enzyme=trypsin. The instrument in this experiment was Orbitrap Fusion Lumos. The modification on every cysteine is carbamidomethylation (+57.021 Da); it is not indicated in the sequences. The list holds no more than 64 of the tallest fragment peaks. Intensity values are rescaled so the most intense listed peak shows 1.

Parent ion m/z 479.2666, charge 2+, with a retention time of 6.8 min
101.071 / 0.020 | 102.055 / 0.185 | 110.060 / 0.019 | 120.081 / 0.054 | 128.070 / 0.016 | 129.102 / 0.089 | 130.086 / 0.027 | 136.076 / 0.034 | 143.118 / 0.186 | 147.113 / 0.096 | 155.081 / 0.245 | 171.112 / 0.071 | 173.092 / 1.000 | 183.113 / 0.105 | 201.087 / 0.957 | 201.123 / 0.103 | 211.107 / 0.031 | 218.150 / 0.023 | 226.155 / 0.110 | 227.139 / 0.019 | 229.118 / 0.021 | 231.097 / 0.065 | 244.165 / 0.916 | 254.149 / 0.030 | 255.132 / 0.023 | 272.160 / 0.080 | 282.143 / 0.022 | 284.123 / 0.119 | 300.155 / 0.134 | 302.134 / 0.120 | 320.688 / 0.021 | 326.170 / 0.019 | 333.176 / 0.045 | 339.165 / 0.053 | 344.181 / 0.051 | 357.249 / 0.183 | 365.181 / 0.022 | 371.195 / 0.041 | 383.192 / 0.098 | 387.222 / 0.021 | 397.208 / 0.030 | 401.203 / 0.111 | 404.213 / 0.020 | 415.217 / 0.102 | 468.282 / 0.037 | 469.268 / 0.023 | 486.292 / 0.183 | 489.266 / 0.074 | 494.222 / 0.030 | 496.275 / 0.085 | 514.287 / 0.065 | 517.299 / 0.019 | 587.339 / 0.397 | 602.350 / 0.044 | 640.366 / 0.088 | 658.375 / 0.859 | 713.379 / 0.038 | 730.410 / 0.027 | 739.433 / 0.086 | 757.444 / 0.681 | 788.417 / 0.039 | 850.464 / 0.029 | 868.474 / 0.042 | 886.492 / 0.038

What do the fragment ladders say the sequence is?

The precursor appears at m/z 479.2666 with charge 2+; its neutral mass is 956.519 Da.

y series from the C-terminal end, starting value H2O + H+ (19.018):
y1 147.113: +128.095 = K
y2 244.165: +97.052 = P
y3 357.249: +113.084 = L/I
y4 486.292: +129.043 = E
y5 587.339: +101.047 = T
y6 658.375: +71.036 = A
y7 757.444: +99.069 = V
y8 886.492: +129.048 = E
Mass difference, last y ion to MH+: 71.03 = A

b-ion series, N-terminus onward, starting at 1.007 (a proton):
b2 201.087: +200.080 = perhaps A + E (order unknown)
b3 300.155: +99.068 = V
b4 371.195: +71.040 = A

The matching peptide is AEVATELPK; 956.518 Da is its calculated mass. Telling L from I takes more than these masses.

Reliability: 0.99
Fragment matches: 173.092 -> a2; 201.087 -> b2; 244.165 -> y2; 658.375 -> y6; 757.444 -> y7; 587.339 -> y5; 143.118 -> int VA-CO; 102.055 -> imm(E); 357.249 -> y3; 486.292 -> y4; 300.155 -> b3; 302.134 -> int ATE; 284.123 -> int ATE-H2O; 401.203 -> int EVAT; 226.155 -> y2-H2O; 201.123 -> int EV-CO; 415.217 -> int ATEL; 147.113 -> y1; 129.102 -> y1-H2O; 640.366 -> y6-H2O; 739.433 -> y7-H2O; 272.160 -> a3; 171.112 -> int VA; 231.097 -> int TE; 344.181 -> int TEL; 868.474 -> y8-H2O; 371.195 -> b4; 886.492 -> y8; 468.282 -> y4-H2O; 211.107 -> int EV-H2O; 130.086 -> y1-NH3; 469.268 -> y4-NH3; 282.143 -> b3-H2O; 229.118 -> int EV; 320.688 -> y6-H2O^2; 227.139 -> y2-NH3; 326.170 -> int TEL-H2O